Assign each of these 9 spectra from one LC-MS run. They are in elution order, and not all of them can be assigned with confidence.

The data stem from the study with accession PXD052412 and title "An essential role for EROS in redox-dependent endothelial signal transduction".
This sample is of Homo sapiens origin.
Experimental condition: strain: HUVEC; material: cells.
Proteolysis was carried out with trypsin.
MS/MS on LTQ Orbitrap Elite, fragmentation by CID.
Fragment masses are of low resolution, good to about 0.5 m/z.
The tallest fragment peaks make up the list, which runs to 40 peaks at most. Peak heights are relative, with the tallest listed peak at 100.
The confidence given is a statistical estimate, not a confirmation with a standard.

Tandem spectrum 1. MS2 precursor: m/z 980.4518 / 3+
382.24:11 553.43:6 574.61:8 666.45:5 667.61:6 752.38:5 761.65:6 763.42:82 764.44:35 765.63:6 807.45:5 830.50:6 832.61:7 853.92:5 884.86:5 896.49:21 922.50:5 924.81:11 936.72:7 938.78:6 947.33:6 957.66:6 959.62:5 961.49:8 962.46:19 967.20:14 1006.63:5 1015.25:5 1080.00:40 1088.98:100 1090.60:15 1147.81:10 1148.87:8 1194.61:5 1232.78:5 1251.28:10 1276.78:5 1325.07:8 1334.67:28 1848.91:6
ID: RPGGAGGPPIQDEDEGEEGPTEPPPAEPR with an M+1 precursor
Confidence in the match: about even
Other contenders: RPGGAGGPPIQ(+0.98)DEDEGEEGPTEPPPAEPR - less likely
The 1 Da shift has two readings: isotope or deamidation.
Observed mass: 2938.334 Da (M+1 peak)
Peak assignments, taking the likeliest candidate: {"y6": 666.45, "y7": 763.42, "y7(2+)": 382.24, "y10": 1090.60, "y11": 1147.81, "y11(2+)": 574.61, "y12": 1276.78, "y16(2+)": 853.92, "b7": 553.43, "b13": 1232.78, "b18(2+)": 896.49, "b19": 1848.91, "b19(2+)": 924.81, "y18-18(2+)": 967.20, "b21-18(2+)": 1015.25, "y7 13C": 764.44, "y11 13C": 1148.87}

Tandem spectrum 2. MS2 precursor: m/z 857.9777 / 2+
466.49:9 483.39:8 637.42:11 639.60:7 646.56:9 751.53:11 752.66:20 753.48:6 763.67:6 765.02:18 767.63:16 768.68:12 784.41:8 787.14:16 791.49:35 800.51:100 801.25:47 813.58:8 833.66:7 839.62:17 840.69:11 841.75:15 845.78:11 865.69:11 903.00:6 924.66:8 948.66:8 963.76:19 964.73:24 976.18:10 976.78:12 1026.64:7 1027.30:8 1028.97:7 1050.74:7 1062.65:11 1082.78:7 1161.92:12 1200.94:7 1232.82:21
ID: KPAAGLSAAPVPTAPAAGAP
Confidence in the match: highly likely
PTMs: none | Molecular formula: C77H127N21O23 | Precursor mass error: -0.3 ppm | Explained intensity: 37% | Species: Homo sapiens | Observed mass: 1713.941 Da | Cleavage: one end was not made by the enzyme | Residues whose order the peaks leave open: K1-A9, P10-V11, P12-T13, P15-A19
Peak assignments: {"y6": 483.39, "y9": 752.66, "y11": 948.66, "b9": 767.63, "b11": 963.76, "b13": 1161.92, "b14": 1232.82, "b19(2+)": 800.51, "y10-18": 833.66, "y9 13C": 753.48}

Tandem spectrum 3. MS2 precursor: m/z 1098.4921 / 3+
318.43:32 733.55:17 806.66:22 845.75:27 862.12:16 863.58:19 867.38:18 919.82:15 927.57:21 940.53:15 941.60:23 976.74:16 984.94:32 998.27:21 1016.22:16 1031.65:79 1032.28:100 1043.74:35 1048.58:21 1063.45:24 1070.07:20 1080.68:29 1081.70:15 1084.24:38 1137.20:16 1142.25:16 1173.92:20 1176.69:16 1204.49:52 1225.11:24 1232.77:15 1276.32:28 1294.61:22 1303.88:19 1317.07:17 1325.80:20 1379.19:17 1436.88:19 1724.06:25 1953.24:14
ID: AEPEAGEEQAGDDR(+0.98)DSGGPVLQFDYEAVANR
Confidence in the match: less likely
Other contenders: QHEEPESFFTWFTDHSDAGADELEEVIK - less likely; AEPEAGEEQAGDDRDSGGPVLQFDYEAVANR with an M+1 precursor - less likely
Observed mass: 3292.454 Da
Peak assignments, taking the likeliest candidate: {"y9": 1084.24, "y11": 1325.80, "y16(2+)": 862.12, "y17(2+)": 919.82, "y18(2+)": 998.27, "y29(3+)": 1032.28, "b9": 941.60, "b20(2+)": 984.94}

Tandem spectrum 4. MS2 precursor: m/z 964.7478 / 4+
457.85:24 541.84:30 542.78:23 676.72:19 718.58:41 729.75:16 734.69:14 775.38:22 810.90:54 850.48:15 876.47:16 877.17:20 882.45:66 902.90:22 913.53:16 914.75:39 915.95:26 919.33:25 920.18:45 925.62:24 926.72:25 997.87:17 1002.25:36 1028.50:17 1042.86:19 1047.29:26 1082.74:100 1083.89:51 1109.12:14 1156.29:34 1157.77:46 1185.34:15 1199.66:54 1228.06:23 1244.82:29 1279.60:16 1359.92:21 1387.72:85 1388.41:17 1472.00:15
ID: RVEIQ(+0.98)MPKPAEAPTAPSPAQTLENSEPAPVSQLQSR
Confidence in the match: about even
Other contenders: R(+0.98)VEIQMPKPAEAPTAPSPAQTLENSEPAPVSQLQSR - less likely; RVEIQMPKPAEAPTAPSPAQTLENSEPAPVSQLQSR with an M+1 precursor - less likely
Observed mass: 3854.962 Da
Peak assignments, taking the likeliest candidate: {"y6": 718.58, "y8": 914.75, "y8(2+)": 457.85, "y10": 1082.74, "b12(2+)": 676.72, "b15(2+)": 810.90, "b26(2+)": 1387.72, "b26(3+)": 925.62, "b28(2+)": 1472.00, "b30(3+)": 1047.29, "b24(2+) or y25-18(2+)": 1279.60, "y8 13C": 915.95, "y10 13C": 1083.89}

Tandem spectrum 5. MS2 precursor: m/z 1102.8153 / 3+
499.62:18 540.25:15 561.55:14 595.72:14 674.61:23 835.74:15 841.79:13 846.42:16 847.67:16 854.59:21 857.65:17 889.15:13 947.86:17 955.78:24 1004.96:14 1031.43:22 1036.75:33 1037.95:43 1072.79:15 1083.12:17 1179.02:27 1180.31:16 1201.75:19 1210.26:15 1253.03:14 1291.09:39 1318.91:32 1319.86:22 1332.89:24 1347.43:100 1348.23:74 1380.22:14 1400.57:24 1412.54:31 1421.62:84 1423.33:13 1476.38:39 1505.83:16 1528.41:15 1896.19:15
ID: YSSQFGGGSQYAYFHEEDESSFQLVDTAR with an M+1 precursor
Confidence in the match: more likely than not
Other contenders: YSSQFGGGSQYAYFHEEDESSFQ(+0.98)LVDTAR - less likely
The 1 Da shift has two readings: isotope or deamidation.
Species: Homo sapiens | Observed mass: 3305.424 Da (M+1 peak)
Peak assignments, taking the likeliest candidate: {"y5": 561.55, "y6": 674.61, "y16(2+)": 955.78, "y18(2+)": 1072.79, "y21(3+)": 841.79, "y23(2+)": 1318.91, "y24(2+)": 1347.43, "y25(3+)": 947.86, "y27(2+)": 1528.41, "b21(2+)": 1179.02, "b19-18(2+)": 1083.12, "y9 or y17(2+)": 1036.75}

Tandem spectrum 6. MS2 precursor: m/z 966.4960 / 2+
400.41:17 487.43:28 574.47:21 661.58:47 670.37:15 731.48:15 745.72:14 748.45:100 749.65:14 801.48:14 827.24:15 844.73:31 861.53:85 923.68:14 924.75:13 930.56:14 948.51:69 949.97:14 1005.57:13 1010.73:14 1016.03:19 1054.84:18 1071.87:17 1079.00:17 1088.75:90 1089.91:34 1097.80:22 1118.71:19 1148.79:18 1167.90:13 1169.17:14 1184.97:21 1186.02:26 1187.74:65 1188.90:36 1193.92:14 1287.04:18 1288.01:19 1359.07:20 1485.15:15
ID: MISNEAVVNILSSSSPQR
Confidence in the match: almost certain
PTMs: none | Molecular formula: C80H138N24O29S | Precursor mass error: -0.4 ppm | Explained intensity: 63% | Species: Homo sapiens | Observed mass: 1930.977 Da | Cleavage: one end was not made by the enzyme | Residues whose order the peaks leave open: M1-A6, N9-I10, P16-R18
Peak assignments: {"y3": 400.41, "y4": 487.43, "y5": 574.47, "y6": 661.58, "y7": 748.45, "y8": 861.53, "y10": 1088.75, "y11": 1187.74, "y12": 1287.04, "b7": 745.72, "b10": 1071.87, "b11": 1184.97, "b13": 1359.07, "y7-17": 731.48, "b11-17": 1167.90, "b8 or y16(2+)": 844.73, "y7 13C": 749.65, "y10 13C": 1089.91, "y11 13C": 1188.90}

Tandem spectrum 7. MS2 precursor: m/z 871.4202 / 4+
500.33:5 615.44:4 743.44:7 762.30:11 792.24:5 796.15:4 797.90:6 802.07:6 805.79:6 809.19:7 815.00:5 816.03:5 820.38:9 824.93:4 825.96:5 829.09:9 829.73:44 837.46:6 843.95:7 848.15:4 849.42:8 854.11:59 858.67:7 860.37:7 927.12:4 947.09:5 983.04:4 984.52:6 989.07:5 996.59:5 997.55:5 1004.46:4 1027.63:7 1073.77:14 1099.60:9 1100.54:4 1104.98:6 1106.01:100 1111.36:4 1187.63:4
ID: APPHELTEEEKQQILHSEEFLSFFDHSTR with an M+1 precursor
Confidence in the match: more likely than not
Other contenders: APPHELTEEEKQ(+0.98)QILHSEEFLSFFDHSTR - less likely; APPHELTEEEKQQ(+0.98)ILHSEEFLSFFDHSTR - less likely
Species: Homo sapiens | Observed mass: 3481.652 Da (M+1 peak)
Peak assignments, taking the likeliest candidate: {"y4": 500.33, "y5": 615.44, "y6": 762.30, "y8": 996.59, "y16(2+)": 983.04, "y18(2+)": 1111.36, "b9": 1004.46, "b14(2+)": 816.03, "b21(3+)": 829.73, "y27-18(3+) or y27-17(3+)": 1099.60}

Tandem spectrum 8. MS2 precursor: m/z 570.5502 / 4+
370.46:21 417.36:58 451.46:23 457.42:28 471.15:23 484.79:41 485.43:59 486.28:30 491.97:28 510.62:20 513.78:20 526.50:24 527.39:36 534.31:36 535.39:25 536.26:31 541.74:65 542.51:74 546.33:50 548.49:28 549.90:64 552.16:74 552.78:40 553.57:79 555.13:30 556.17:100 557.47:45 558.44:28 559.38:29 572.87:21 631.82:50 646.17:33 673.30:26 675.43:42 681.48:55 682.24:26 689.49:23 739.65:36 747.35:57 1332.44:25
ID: LVMASLYHIYVALEEEIER with an M+1 precursor
Confidence in the match: highly likely
PTMs: none | Molecular formula: C104H164N24O31S | Explained intensity: 16% | Species: Homo sapiens | Observed mass: 2278.172 Da (M+1 peak) | Residues whose order the peaks leave open: L1-V2, M3-V11, L13-E14, I17-R19
Peak assignments: {"y3": 417.36, "y4": 546.33, "y5": 675.43, "y17(3+)": 689.49, "b11(2+)": 646.17, "b12(2+)": 681.48}

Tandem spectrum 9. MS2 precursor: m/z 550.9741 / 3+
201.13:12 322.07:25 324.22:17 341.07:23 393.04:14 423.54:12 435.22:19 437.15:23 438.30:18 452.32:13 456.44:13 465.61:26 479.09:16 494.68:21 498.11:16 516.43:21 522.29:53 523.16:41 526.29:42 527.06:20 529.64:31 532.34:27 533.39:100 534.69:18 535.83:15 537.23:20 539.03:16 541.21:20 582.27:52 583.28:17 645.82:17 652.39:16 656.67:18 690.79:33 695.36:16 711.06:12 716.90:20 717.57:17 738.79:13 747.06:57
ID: TVEPLDSLTLFLFR
Confidence in the match: more likely than not
Observed mass: 1649.900 Da
Peak assignments: {"y2": 322.07, "y3": 435.22, "y4": 582.27, "y5": 695.36, "b2": 201.13, "b9(2+)": 479.09, "b13(2+)": 738.79, "b5-18": 522.29, "b10-18(2+)": 526.29, "y4 13C": 583.28}